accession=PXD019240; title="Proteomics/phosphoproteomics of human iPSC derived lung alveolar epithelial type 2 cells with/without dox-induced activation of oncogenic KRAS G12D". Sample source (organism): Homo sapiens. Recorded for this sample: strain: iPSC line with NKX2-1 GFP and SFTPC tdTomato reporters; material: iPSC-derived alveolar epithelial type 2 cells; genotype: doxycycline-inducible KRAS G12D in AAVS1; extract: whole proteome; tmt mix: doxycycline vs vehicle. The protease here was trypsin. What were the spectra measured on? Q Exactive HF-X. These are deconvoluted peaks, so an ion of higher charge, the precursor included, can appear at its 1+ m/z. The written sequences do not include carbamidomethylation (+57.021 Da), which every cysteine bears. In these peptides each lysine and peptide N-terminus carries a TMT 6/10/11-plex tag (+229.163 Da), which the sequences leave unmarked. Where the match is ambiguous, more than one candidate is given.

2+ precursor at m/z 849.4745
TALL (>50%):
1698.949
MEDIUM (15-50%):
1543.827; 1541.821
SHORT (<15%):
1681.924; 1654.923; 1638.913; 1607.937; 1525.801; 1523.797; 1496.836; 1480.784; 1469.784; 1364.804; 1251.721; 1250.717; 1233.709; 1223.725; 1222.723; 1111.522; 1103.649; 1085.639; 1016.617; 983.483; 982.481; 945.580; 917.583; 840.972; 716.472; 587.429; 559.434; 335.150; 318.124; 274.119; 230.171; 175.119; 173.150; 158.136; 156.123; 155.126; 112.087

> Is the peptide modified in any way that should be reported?
No.

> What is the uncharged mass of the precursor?
The neutral mass is 1696.934 Da, from (m/z − 1.00728) × 2.

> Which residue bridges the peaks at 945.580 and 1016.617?
The distance between the peaks is 71.037, which fits the residue mass of alanine (A), 71.037.

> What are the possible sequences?
1) KETGAASFLCR (prob. 0.99)

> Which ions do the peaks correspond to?
* 112.087 = Imm-R-NH3
* 175.119 = y1
* 230.171 = cleaved tag
* 318.124 = y2-NH3
* 335.150 = y2
* 559.434 = a1
* 587.429 = b1
* 716.472 = b2
* 917.583 = a5
* 945.580 = b5
* 982.481 = y9
* 1016.617 = b6
* 1085.639 = b7-H2O
* 1103.649 = b7
* 1111.522 = y10
* 1222.723 = a8
* 1250.717 = b8

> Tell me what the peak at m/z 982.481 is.
The annotation at m/z 982.481 is y9, which stands for the last 9 residues (TGAASFLCR), charge 1+.